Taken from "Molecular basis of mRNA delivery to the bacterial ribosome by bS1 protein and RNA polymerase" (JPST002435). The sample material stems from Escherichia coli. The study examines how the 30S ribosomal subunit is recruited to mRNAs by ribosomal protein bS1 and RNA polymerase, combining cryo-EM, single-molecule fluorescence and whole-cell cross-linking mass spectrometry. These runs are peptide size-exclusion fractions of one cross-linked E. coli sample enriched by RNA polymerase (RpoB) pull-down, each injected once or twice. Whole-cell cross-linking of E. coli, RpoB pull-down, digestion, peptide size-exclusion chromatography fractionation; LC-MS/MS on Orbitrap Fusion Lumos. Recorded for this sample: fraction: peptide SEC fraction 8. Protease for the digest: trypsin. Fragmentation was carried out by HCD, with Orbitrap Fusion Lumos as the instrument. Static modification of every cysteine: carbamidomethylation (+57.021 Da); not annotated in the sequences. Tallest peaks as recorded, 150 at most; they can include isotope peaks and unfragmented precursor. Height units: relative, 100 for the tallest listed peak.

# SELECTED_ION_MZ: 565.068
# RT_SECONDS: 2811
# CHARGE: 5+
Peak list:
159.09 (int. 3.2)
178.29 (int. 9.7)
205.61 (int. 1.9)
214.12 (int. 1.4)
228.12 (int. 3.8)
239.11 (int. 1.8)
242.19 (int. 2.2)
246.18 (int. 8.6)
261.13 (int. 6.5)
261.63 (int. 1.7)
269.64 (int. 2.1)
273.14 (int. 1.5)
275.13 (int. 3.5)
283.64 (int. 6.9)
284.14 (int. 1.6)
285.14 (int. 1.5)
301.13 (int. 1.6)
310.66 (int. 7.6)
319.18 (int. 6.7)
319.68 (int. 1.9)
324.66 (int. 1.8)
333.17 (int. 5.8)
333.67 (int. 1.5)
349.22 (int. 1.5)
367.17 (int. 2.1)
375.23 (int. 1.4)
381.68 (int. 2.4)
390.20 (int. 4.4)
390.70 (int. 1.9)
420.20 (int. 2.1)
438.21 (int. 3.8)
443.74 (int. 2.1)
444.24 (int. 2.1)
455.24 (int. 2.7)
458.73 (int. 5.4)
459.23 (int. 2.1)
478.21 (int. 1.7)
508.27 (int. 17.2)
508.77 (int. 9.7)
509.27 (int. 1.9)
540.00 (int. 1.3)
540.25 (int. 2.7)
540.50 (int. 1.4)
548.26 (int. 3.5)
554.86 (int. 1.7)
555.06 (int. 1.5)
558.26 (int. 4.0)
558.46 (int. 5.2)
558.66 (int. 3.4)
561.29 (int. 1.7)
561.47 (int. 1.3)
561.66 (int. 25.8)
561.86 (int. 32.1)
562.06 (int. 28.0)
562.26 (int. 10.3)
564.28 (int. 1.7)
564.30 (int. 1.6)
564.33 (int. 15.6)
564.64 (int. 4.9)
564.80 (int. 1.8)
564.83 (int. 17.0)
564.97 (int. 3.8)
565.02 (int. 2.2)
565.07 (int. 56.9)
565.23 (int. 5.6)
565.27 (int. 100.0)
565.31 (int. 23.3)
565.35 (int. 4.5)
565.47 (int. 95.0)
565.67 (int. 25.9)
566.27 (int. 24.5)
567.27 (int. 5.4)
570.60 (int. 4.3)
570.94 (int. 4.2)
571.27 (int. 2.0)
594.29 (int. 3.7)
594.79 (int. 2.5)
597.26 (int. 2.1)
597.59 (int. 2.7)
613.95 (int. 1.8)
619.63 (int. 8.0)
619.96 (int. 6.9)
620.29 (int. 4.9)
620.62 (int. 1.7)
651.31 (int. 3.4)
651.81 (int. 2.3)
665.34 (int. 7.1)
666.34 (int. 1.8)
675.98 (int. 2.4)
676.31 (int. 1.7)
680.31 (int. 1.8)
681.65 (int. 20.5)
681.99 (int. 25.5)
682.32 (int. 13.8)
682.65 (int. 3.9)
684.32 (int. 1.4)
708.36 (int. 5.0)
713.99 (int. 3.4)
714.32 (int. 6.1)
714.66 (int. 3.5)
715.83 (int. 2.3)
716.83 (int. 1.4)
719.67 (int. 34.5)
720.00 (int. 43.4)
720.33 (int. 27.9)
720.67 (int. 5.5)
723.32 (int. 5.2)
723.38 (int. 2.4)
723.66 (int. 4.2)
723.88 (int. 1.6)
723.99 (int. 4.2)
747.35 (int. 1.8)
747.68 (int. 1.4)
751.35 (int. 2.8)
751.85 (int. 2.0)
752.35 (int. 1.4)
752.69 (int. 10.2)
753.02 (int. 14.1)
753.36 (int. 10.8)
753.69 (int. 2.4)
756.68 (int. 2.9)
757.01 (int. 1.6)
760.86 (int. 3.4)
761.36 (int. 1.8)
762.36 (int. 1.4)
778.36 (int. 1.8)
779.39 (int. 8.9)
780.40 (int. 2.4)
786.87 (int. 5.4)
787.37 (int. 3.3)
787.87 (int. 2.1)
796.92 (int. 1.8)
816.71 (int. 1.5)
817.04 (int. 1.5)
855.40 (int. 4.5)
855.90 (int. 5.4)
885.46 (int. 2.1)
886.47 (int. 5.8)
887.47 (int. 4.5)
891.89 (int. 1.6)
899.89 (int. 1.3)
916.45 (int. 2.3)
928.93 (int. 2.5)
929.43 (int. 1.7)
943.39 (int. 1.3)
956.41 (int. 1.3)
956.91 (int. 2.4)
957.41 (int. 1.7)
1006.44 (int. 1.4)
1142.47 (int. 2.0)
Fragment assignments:
246.18  y(2) +VK
375.23  y(3) +E
561.29  y(5) +AD
708.36  y(6) +F
916.45  y(8) +HA
458.73  y(8)++
508.27  y(9)++ +V
594.29  y(11)++ +GD
651.31  y(12)++ +N
715.83  y(13)++ +E
751.35  y(14)++ +A
786.87  y(15)++ +A
855.40  y(16)++ +H
570.60  y(16)+++
928.93  y(17)++ +F
619.63  y(17)+++
719.67  y(19)+++ +NW
752.69  y(20)+++ +V
367.17  b(4)
438.21  b(5) +A
283.64  b(6)++ +Q
665.34  b(7) +V
333.17  b(7)++
390.20  b(8)++ +N
760.86  b(14)++
681.65  b(19)+++
778.36  y(15)-NH3++
420.20  b(5)-H2O
548.26  b(6)-H2O
275.13  b(6)-NH3++
324.66  b(7)-NH3++
381.68  b(8)-NH3++
561.47  precursor-H2O^5
561.66  precursor-NH3^5
565.07  precursor^5
214.12  internal VN
239.11  internal HT
273.14  internal NW-CO
285.14  internal FH
301.13  internal NW
159.09  imm(W)
284.14  b(6)++ isotope
333.67  b(7)++ isotope
390.70  b(8)++ isotope
459.23  y(8)++ isotope
508.77  y(9)++ isotope
509.27  y(9)++ 2nd isotope
561.86  precursor-NH3^5 isotope
562.06  precursor-NH3^5 2nd isotope
562.26  precursor-NH3^5 3rd isotope
565.27  precursor^5 isotope
565.47  precursor^5 2nd isotope
565.67  precursor^5 3rd isotope
570.94  y(16)+++ isotope
571.27  y(16)+++ 2nd isotope
594.79  y(11)++ isotope
619.96  y(17)+++ isotope
620.29  y(17)+++ 2nd isotope
620.62  y(17)+++ 3rd isotope
651.81  y(12)++ isotope
666.34  b(7) isotope
681.99  b(19)+++ isotope
682.32  b(19)+++ 2nd isotope
682.65  b(19)+++ 3rd isotope
720.00  y(19)+++ isotope
720.33  y(19)+++ 2nd isotope
720.67  y(19)+++ 3rd isotope
751.85  y(14)++ isotope
752.35  y(14)++ 2nd isotope
753.02  y(20)+++ isotope
753.36  y(20)+++ 2nd isotope
753.69  y(20)+++ 3rd isotope
761.36  b(14)++ isotope
787.37  y(15)++ isotope
787.87  y(15)++ 2nd isotope
855.90  y(16)++ isotope
929.43  y(17)++ isotope
Proposed peptides:
1. AGHTAQVNWFHAAENGDVHAFADEVK, very strong
Chemical formula: C125H177N37O39 | Theoretical neutral mass: 2820.3004 Da | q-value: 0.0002 | Source protein: Flavohemoprotein (hmp, Q7ABK6) | Order not fixed by the main ion series: A1-T4, G16-D17, A22-D23, V25-K26